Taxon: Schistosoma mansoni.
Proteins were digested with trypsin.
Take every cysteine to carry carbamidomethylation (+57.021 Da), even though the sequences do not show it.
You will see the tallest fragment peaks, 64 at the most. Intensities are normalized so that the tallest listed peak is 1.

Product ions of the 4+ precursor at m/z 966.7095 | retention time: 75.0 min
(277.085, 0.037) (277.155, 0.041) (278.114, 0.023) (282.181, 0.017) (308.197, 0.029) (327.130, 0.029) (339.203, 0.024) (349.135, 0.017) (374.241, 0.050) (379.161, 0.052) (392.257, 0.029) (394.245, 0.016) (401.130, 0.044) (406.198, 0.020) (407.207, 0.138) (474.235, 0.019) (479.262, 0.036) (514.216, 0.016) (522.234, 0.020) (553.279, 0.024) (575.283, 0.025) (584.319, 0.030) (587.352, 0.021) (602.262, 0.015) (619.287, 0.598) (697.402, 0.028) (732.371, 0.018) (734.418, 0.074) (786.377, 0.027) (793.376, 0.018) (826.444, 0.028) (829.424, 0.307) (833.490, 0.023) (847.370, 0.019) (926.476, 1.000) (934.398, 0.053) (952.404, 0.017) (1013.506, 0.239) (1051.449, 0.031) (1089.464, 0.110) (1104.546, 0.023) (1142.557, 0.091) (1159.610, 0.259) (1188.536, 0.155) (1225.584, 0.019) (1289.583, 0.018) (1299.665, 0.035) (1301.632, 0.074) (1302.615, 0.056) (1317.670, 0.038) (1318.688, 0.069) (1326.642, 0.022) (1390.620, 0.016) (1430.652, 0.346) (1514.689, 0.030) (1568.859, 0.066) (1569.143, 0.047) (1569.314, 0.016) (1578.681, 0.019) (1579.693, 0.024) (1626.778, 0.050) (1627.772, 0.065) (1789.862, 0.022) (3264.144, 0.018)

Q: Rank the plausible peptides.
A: DTDCITFVHVIEPVYNTPAIGMTM[+15.9949]ESPPIPDMTR
Est. probability: 0.95
Competing matches: n/a

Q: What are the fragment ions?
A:
| m/z | ion |
|---|---|
| 926.48 | y8+ |
| 619.29 | y5+ |
| 1430.65 | b12+ |
| 829.42 | y7+ |
| 1013.51 | y9+ |
| 1188.54 | b10+ |
| 407.21 | y3+ |
| 1089.46 | b9+ |
| 1142.56 | y10+ |
| 1301.63 | b11+ |
| 1627.77 | y15-CH4SO+ |
| 934.40 | b8-H2O+ |
| 379.16 | YNT internal |
| 1626.78 | b14+ |
| 277.09 | M[+15.9949]E internal |
| 479.26 | HVIE internal |
| 1514.69 | y14-CH4SO+ |
| 308.20 | PPI internal |
| 575.28 | PVYNT internal |
| 339.20 | PAIG internal |
| 1579.69 | y14+ 13C |
| 278.11 | YN internal |
| 1326.64 | y12-CH4SO+ |
| 1789.86 | b15+ |
| 522.23 | y4+ |
| 1225.58 | y11-CH4SO+ |
| 1578.68 | y14+ |
| 474.24 | PVYN internal |
| 1289.58 | y11+ |
| 732.37 | y6+ |
| 282.18 | PAI internal |
| 952.40 | b8+ |
| 1390.62 | y12+ |
| 602.26 | y5-NH3+ |
Likely co-fragmented peptide: YLESSNVEELSSELGTPNDVFNVINK [z=3] - b2+ 277.16, y3+ 374.24, b3+ 406.20, y5+ 587.35, y6+ 734.42, b7+ 793.38, y7+ 833.49, y10+ 1159.61